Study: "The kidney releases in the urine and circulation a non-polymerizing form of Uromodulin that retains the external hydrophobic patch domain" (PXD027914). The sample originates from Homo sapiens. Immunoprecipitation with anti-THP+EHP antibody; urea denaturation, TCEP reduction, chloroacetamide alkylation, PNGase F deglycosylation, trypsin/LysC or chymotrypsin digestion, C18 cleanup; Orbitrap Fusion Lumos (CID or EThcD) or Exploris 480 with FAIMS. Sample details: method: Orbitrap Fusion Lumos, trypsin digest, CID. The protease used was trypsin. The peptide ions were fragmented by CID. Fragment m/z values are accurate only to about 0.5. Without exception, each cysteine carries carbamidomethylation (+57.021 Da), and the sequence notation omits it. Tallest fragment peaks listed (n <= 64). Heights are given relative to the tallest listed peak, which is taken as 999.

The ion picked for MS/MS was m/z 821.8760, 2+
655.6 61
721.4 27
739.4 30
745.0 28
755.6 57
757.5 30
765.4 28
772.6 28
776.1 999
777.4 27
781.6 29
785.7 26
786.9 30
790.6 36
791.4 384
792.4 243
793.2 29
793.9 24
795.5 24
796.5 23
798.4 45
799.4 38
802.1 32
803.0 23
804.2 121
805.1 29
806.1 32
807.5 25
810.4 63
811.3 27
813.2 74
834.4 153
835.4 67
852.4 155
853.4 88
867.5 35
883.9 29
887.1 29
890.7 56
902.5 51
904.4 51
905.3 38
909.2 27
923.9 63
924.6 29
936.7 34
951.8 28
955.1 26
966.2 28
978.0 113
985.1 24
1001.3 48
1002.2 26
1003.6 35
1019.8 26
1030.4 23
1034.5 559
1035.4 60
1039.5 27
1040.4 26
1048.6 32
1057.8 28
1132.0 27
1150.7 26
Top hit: SGM(+15.99)TTGSTLPVEGGFW (low)
Neutral mass: 1641.737 Da
Peaks accounted for:
* 721.4 = b8-H2O+
* 739.4 = b8+
* 791.4 = y7+
* 792.4 = y7+ M+1
* 834.4 = b9-H2O+
* 835.4 = b9-H2O+ M+1
* 852.4 = b9+
* 853.4 = b9+ M+1
* 904.4 = y8+
* 1030.4 = b11-H2O+
* 1048.6 = b11+